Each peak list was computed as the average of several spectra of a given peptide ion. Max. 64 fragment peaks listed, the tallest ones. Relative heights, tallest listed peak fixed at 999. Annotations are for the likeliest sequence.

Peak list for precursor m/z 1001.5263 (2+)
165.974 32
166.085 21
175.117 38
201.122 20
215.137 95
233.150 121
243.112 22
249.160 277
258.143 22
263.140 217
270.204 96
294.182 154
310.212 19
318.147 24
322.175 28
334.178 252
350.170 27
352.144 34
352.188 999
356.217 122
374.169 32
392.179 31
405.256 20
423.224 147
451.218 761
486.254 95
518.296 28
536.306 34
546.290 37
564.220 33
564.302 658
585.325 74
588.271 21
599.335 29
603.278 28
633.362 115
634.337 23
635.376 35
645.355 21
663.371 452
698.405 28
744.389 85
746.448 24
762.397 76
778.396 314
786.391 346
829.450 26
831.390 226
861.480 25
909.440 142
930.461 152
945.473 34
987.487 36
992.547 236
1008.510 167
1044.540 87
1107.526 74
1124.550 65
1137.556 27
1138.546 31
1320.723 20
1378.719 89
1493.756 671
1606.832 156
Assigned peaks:
y2: 233.150
b3: 322.175
b4: 451.218
b5: 564.302
b6: 663.371
b7: 778.396
b8: 909.440
b9: 1008.510
b10: 1137.556
b12: 1378.719
b13: 1493.756
b14: 1606.832
y2-H2O: 215.137
b5-H2O: 546.290
b6-H2O: 645.355
a3: 294.182
a4: 423.224
a5: 536.306
a6: 635.376
int EK: 258.143
int LEL: 356.217
int DLY: 392.179
int EKLD: 486.254
b10 isotope: 1138.546
Putative peptide: Q(pyro)PLELVDMVEKLDLYIT
Certainty: almost certain, 99%
PTMs: cyclisation to pyroglutamate on Q1
Molecular formula: C92H148N18O29S
Bonds covered: 12 of 16
Protein: Small ribosomal subunit protein uS9 (rpsI, P0A7X3)
Position in protein: 50-66
Protein's organism: Escherichia coli
Stretches of unproven order: Q1-L3, K11-L12, I16-T17

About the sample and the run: The sample comes from Escherichia coli. Fragmentation was carried out by HCD.